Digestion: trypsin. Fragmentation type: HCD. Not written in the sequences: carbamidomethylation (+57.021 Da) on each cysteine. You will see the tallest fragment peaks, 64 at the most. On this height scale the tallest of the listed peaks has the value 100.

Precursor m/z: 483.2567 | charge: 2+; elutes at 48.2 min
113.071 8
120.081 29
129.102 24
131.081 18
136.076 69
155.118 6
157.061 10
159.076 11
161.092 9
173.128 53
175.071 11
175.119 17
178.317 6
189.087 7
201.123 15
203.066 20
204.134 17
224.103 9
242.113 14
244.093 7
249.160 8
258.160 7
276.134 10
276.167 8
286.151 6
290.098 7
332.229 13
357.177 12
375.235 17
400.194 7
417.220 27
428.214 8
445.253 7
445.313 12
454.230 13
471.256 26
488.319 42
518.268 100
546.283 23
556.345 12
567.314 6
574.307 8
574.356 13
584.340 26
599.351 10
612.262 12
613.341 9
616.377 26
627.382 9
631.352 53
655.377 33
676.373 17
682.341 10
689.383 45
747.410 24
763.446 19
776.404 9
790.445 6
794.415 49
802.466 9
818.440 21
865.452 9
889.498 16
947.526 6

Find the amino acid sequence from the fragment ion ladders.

Precursor (2+) at m/z 483.2567: neutral mass 964.499 Da.

y series, C-terminal residue first, counted from water plus a proton (19.018):
y1 175.119: +156.101 = R
y2 276.167: +101.048 = T
y3 375.235: +99.068 = V
y4 488.319: +113.084 = L/I
y5 616.377: +128.058 = Q
y6 763.446: +147.069 = F
Delta (MH+ - last y): 202.06 = a gap, perhaps A + M, or D + S

From these steps alone: [202.06 Da]FQLVTR. I and L are not distinguished.

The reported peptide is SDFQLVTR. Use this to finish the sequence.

- SD: calculated 202.059, observed 202.06
The whole peptide comes to 964.498 Da, against 964.499 measured.

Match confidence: 0.99
Ions assigned: F immonium = 120.081, a2+ = 175.071, y1+ = 175.119, b2+ = 203.066, y2+ = 276.167, y3+ = 375.235, y4+ = 488.319, y5-NH3+ = 599.351, y5+ = 616.377, y6+ = 763.446
Apparently also in the isolation window: KVDQLAYLTNQR [z=3] - y3+ = 417.220, b4+ = 471.256, y4+ = 518.268, b5+ = 584.340, y5+ = 631.352, b6+ = 655.377, y6+ = 794.415, b7+ = 818.440, y7+ = 865.452